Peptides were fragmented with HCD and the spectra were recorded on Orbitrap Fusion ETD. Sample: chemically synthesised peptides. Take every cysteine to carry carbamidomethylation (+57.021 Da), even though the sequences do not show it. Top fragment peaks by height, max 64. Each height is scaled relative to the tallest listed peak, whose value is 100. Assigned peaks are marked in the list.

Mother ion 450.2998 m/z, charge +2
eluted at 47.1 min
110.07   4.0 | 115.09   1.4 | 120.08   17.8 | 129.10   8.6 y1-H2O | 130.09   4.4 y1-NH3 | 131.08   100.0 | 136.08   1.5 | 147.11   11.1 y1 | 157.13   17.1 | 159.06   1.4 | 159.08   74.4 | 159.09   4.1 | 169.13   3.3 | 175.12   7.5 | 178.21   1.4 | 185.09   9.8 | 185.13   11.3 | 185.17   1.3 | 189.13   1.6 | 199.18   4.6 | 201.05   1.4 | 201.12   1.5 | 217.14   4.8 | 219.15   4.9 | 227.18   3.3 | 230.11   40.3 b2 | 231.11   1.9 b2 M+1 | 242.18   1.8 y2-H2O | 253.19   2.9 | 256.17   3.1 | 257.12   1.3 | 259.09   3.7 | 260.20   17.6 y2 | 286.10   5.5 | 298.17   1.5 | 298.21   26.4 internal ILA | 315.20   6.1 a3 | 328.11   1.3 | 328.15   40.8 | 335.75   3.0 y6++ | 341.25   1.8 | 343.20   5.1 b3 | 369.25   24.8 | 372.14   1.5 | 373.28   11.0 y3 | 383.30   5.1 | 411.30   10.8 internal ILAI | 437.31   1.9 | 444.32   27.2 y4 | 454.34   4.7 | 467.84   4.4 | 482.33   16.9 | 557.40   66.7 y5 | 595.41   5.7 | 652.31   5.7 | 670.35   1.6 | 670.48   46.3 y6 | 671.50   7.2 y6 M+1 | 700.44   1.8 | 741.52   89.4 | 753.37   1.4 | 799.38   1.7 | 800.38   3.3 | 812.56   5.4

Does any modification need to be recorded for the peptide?
Nope.

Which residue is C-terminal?
K (lysine).

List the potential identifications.
QTILAILK, 0.95